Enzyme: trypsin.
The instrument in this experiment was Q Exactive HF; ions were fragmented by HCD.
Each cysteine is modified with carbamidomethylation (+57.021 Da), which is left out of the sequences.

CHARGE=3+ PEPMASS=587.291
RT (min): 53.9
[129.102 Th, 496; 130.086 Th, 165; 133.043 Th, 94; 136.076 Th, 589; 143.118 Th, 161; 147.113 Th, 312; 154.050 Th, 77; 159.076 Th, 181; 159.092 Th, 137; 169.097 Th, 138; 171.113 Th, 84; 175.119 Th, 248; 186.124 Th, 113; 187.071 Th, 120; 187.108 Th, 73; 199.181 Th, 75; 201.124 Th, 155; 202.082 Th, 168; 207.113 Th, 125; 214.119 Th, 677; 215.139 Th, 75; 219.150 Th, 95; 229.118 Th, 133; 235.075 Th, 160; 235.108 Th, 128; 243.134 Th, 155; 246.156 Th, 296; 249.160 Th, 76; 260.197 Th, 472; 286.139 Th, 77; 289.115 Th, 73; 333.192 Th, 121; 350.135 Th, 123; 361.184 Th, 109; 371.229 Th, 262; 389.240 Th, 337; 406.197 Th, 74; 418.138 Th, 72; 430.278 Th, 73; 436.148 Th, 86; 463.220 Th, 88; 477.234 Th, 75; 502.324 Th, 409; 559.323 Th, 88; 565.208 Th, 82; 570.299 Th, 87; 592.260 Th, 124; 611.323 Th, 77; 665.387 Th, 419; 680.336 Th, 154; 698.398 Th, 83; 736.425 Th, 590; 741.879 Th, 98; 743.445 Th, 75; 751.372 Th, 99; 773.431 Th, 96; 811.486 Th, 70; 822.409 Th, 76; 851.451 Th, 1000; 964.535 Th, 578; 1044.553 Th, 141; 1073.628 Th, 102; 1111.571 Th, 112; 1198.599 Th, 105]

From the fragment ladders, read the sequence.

Taking the precursor at m/z 587.291 with its charge of 3+, we get a neutral mass of 1758.851 Da.

Stepping through the y ions from the C-terminus, beginning from water plus a proton (19.018):
y1 147.113: +128.095 = K
y2 260.197: +113.084 = L/I
y3 389.240: +129.043 = E
y4 502.324: +113.084 = L/I
y5 665.387: +163.063 = Y
y6 736.425: +71.038 = A
y7 851.451: +115.026 = D
y8 964.535: +113.084 = L/I
y9 1111.571: +147.036 = M(+15.99)
y10 1198.599: +87.028 = S
What remains between the final y ion and the whole peptide (MH+)? 561.26 = a gap (residues unknown)

Starting from a proton (1.007), the b series reads from the N-terminus:
b(n) 214.119: +213.112 = maybe G + R, or N + V; order not shown
b(n) 361.184: +147.065 = F

Joining the ladders at b 361.184 and y 1198.599: 201.08 = maybe N + S; order not shown

Partial sequence: {213.112}F{201.08}SM[Oxidation]LDAYLELK. Read L as L or I.

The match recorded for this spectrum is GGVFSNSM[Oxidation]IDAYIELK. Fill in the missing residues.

213.112 = GGV (calculated 213.111)
201.08 = SN (calculated 201.075)
The peptide's calculated mass is 1758.850 Da.

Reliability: 99%
Peak identities: y1 = 147.113, y2 = 260.197, y3 = 389.240, y4 = 502.324, y5 = 665.387, y6 = 736.425, y7 = 851.451, y8 = 964.535, y9 = 1111.571, y10 = 1198.599, b3 = 214.119, b4 = 361.184, y1-H2O = 129.102, y1-NH3 = 130.086, y3-H2O = 371.229, a3 = 186.124, a4 = 333.192, DA-CO internal = 159.076, DA internal = 187.071, ID-CO internal = 201.124, SN internal = 202.082, FS-CO internal = 207.113, IE-CO internal = 215.139, ID internal = 229.118, SM[Oxidation] internal = 235.075, FS internal = 235.108, IE internal = 243.134, SNS internal = 289.115, DAY internal = 350.135, YIE internal = 406.197, SNSM[Oxidation] internal = 436.148, IDAY internal = 463.220, AYIE internal = 477.234, Imm-Y = 136.076